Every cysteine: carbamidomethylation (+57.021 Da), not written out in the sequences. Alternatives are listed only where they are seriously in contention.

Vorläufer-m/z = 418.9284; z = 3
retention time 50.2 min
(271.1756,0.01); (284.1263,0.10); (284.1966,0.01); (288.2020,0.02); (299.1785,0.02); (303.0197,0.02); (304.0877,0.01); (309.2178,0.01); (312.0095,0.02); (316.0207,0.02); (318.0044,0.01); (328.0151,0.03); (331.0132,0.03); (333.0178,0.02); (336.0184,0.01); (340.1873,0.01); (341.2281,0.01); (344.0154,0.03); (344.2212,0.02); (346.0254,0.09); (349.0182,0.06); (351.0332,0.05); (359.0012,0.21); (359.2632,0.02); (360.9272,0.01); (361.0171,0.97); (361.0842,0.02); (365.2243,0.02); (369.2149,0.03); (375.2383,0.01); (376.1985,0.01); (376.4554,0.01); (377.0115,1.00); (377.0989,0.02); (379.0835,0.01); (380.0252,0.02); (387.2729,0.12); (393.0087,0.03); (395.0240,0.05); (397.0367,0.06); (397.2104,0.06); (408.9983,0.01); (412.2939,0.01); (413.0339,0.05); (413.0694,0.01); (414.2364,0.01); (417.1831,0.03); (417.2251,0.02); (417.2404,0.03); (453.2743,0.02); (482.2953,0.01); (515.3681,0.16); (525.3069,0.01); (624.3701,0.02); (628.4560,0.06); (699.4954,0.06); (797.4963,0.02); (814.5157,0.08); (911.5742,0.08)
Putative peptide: MVIPDALKVLR - secure
Elemental formula: C57H103N15O14S
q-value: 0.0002
Order not shown by the fragments: M1-I3, L10-R11
What each peak is: y(4)+ at 515.3681, y(3)+ at 387.2729, y(7)+ at 814.5157, y(8)+ at 911.5742, y(6)+ at 699.4954, y(5)+ at 628.4560, y(2)+ at 288.2020, y(7)-NH3+ at 797.4963, y(2)-NH3+ at 271.1756

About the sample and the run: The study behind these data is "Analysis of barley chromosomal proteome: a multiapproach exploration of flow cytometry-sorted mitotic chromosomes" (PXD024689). The specimen is from Hordeum vulgare. The study characterises the proteome of barley mitotic metaphase chromosomes purified by flow cytometric sorting, testing several nuclease-assisted protein extraction and peptide fractionation protocols. Enrichment of chromosomal proteins was assessed against the original root-tip homogenate and the chromosome-depleted fraction. Recorded for this sample: strain: Morex. The proteins underwent trypsin digestion. Data acquired on maXis.